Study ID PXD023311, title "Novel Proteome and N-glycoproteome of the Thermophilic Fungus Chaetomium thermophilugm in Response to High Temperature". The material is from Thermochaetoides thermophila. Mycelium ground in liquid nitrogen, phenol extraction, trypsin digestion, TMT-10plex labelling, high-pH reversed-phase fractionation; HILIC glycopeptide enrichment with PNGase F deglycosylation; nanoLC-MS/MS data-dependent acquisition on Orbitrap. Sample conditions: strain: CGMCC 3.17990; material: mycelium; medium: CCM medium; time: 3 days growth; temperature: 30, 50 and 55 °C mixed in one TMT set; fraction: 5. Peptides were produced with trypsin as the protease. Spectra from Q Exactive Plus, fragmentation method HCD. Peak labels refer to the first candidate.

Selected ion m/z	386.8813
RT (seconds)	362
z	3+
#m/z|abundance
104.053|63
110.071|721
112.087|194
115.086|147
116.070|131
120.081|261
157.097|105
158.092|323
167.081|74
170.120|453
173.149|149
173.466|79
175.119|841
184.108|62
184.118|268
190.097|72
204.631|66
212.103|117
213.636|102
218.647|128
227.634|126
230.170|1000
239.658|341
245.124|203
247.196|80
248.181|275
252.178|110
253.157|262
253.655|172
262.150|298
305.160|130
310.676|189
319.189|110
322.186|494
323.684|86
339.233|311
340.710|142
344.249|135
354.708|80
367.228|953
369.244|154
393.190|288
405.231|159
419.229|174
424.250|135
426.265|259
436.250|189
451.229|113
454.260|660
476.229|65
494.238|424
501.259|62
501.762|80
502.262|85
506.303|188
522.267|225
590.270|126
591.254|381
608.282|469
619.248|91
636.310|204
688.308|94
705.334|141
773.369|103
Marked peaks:
y1: 175.119
y2: 322.186
y3: 451.229
y4: 522.267
y5: 636.310
y6: 773.369
b3++: 319.189
b4++: 354.708
b5++: 419.229
y1-NH3: 158.092
y2-NH3: 305.160
b2-NH3: 506.303
b2-NH3++: 253.655
b3-NH3++: 310.676
H immonium: 110.071
R-NH3 immonium: 112.087
F immonium: 120.081
whole tag: 230.170
Candidate peptides:
  [TMT6plex]-RHNAEFR	99%
Modified residues: a TMT 6/10/11-plex tag on the N-terminus; Calculated mass: 1157.6257 Da; Precursor error: -3.1 ppm; Intensity explained: 37%; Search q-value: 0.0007; From protein: Mitochondrial import receptor subunit TOM20 (CTHT_0034620, G0S6E4); Precursor neutral mass: 1157.622 Da
Looks chimeric with: [TMT6plex]-HSPNTMSR, charge 3, m/z 386.87; its peaks: y2 262.150, y3 393.190, b2 454.260, y4 494.238, y5 608.282, y6 705.334